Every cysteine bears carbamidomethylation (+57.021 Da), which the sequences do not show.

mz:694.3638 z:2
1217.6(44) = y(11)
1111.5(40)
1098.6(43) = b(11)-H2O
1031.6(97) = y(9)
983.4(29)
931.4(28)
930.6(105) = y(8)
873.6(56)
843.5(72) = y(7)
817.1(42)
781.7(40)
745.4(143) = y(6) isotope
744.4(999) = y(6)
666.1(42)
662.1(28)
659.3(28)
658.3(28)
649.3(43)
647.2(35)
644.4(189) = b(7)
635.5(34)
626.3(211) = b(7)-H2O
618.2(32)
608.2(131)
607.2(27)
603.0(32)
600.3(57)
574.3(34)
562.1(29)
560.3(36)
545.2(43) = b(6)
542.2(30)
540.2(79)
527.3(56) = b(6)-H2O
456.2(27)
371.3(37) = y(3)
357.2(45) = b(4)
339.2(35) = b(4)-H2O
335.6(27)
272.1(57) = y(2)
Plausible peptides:
- VAGETSVPEFVPR, probability 99%
Modified residues: none
Chemical formula: C62H98N16O20
Matched intensity: 68%
Bond coverage: 7 of 12
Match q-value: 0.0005
Protein: Ubiquitin-activating enzyme e1 (TCDM_08968, V5BB41)
Residues the ladder does not order: V1-A2, G3-E4, P8-F10, P12-R13

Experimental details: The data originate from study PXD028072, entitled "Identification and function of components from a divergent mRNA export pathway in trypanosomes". The sample was obtained from Trypanosoma cruzi Dm28c. The sample: strain: Dm28c; genotype: wild type. The peptides result from digestion with trypsin. What were the spectra measured on? LTQ Orbitrap XL ETD. Low-resolution MS/MS; allow 0.5 m/z on fragment masses.